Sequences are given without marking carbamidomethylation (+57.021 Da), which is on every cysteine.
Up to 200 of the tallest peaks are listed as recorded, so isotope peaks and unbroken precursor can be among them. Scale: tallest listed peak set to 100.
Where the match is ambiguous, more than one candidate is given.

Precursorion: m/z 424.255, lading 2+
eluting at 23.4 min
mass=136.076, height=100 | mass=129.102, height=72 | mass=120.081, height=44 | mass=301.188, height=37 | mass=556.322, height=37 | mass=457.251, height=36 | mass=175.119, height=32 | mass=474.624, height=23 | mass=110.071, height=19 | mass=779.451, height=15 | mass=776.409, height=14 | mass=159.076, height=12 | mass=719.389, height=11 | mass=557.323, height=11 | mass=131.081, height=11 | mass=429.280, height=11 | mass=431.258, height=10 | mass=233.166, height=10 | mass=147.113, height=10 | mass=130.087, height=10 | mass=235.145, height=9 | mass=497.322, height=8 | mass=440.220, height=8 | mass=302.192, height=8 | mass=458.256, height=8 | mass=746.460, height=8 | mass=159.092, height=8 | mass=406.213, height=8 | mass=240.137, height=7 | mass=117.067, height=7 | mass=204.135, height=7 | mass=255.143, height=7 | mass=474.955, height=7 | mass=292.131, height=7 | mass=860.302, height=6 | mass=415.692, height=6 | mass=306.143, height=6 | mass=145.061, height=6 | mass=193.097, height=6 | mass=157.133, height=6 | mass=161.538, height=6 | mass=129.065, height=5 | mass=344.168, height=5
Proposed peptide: TGFLKPGK
Confidence: near certain
Modifications: none
Chemical formula: C40H66N10O10
Explained intensity: 34%
Backbone bonds with an ion: 7 of 7
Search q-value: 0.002
Protein match: Lipopolysaccharide-binding protein (LBP, P18428)
Observed mass: 846.495 Da
Specificity: one end was not made by the enzyme
Marked peaks:
imm. F	120.081
y1-H2O	129.102
y1-NH3	130.087
a2	131.081
y1	147.113
b2	159.076
y2	204.135
y3	301.188
y3 13C	302.192
b3	306.143
y4	429.280
y7	746.460

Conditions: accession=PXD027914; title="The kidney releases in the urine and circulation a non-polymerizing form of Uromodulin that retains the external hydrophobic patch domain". The sample was sourced from Homo sapiens. Experimental condition: material: urine; method: Orbitrap Exploris 480, FAIMS 3 compensation voltages, 180 min gradient. The protease here was trypsin. Precursor fragmentation: HCD.